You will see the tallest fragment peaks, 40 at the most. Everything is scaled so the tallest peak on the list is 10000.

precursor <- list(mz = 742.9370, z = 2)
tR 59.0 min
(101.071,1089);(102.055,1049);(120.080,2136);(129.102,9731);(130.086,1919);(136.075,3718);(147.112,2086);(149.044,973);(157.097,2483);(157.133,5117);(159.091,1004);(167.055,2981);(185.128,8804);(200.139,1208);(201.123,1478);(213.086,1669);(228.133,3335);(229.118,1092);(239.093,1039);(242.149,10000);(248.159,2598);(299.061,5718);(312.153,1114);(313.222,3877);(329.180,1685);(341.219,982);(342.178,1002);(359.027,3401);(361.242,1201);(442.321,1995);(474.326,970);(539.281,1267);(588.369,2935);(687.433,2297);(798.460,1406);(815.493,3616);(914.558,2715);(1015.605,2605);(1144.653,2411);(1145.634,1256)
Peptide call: LAGVETVQVNLLTK
Confidence: 99%
Molecular formula: C66H117N17O21
Monoisotopic mass: 1483.8610 Da
Precursor error: -1.0 ppm
Explained intensity: 74%
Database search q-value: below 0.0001
Protein match: P-type Cu(+) transporter (HMPREF9195_02061, A0AA87TE69)
Protein positions: 27-40
Observed mass: 1483.859 Da
Order taken from the database: L1-A2
Fragment ions: 242.149 (b3), 129.102 (y1-H2O), 185.128 (b2), 157.133 (a2), 313.222 (a4), 815.493 (y7), 228.133 (internal VQ), 588.369 (y5), 914.558 (y8), 1015.605 (y9), 248.159 (y2), 157.097 (internal GV), 1144.653 (y10), 687.433 (y6), 147.112 (y1), 130.086 (y1-NH3), 329.180 (internal TVQ), 201.123 (internal TV), 798.460 (y7-NH3), 200.139 (internal VQ-CO), 361.242 (y3), 229.118 (internal VE), 101.071 (immonium Q), 102.055 (immonium E), 342.178 (internal QVN), 341.219 (b4), 474.326 (y4)

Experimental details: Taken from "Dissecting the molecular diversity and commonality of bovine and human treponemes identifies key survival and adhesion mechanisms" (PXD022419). Sample conditions: material: cell pellet. Enzyme: trypsin. The experiment used Q Exactive as its mass spectrometer.